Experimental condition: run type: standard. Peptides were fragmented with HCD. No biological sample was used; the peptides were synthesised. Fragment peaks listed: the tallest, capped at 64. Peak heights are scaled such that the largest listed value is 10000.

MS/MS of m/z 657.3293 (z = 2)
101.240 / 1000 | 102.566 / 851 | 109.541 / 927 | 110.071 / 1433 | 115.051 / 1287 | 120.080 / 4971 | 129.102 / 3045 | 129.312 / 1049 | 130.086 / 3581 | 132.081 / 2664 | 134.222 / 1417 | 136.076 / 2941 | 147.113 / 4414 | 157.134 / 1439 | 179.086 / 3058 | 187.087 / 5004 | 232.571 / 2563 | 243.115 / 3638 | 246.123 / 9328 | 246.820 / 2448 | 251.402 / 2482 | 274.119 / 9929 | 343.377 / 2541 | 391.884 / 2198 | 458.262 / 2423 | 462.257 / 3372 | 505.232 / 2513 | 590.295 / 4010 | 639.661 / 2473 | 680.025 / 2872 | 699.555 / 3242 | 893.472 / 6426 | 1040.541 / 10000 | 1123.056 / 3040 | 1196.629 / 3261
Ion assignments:
147.113: y(1)
462.257: y(4)
893.472: y(8)
1040.541: y(9)
274.119: b(2)
129.102: y(1)-18
130.086: y(1)-17
246.123: a(2)
120.080: imm. F
Sequence: SWFGNFISLDK
Probability correct: 90%
Modifications: none
Neutral mass: 1312.644 Da
Residues whose order the peaks leave open: S1-W2, G4-I7, S8-D10